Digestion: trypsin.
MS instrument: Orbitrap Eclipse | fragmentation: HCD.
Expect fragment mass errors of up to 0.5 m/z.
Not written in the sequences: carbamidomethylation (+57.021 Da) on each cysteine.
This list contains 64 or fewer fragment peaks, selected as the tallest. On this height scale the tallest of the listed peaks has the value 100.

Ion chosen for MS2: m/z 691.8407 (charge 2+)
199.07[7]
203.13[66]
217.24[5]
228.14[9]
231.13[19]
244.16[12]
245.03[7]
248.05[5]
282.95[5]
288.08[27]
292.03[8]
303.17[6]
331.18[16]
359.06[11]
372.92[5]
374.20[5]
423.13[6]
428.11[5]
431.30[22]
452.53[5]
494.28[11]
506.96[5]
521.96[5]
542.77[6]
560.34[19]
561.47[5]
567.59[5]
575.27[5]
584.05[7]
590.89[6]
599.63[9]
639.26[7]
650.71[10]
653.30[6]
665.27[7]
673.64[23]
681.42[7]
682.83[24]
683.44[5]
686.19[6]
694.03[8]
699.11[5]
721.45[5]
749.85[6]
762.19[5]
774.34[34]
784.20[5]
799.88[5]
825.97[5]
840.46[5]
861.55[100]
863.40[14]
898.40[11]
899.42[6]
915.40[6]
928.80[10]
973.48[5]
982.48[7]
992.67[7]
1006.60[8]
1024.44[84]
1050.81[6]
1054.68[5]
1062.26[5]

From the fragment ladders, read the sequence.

Precursor m/z 691.8407 at 2+ works out to 1381.667 Da neutral mass.

y series read C-terminus first; origin at water plus a proton (19.018):
y2 303.17: +284.15 = a mass that would fit F + H, or H + M(+15.99), or K/Q + R
y3 374.20: +71.03 = A
y4 431.30: +57.10 = G
y5 560.34: +129.04 = E
y6 673.64: +113.30 = L/I
y7 774.34: +100.70 = T
y8 861.55: +87.21 = S
y9 1024.44: +162.89 = Y
MH+ exceeds the last y ion by 358.23, corresponding to an unresolved gap

Start at 1.007 (a proton) and follow the b series from the N-terminus:
b2 231.13: +230.12 = a mass that would fit D + D, or E + T, or M + V
b3 288.08: +56.95 = G
b4 359.06: +70.98 = A

These singly charged ions give only part of the sequence: [230.12 Da]GAYSTLEGA[284.15 Da]. Leu and Ile weigh the same, so both are written L.

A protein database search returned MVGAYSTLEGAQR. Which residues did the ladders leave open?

- MV: calculated 230.109, observed 230.12
- QR: calculated 284.160, observed 284.15
Peptide mass: 1381.666 Da (calculated).

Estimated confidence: 99%
Assignments: {"a2+": 203.13, "b2+": 231.13, "b3+": 288.08, "y2+": 303.17, "a4+": 331.18, "b4+": 359.06, "y3+": 374.20, "y4+": 431.30, "a5+": 494.28, "y5+": 560.34, "y5+ M+1": 561.47, "y6+": 673.64, "precursor-H2O++": 682.83, "y7+": 774.34, "y8+": 861.55, "y9-H2O+": 1006.60, "y9+": 1024.44}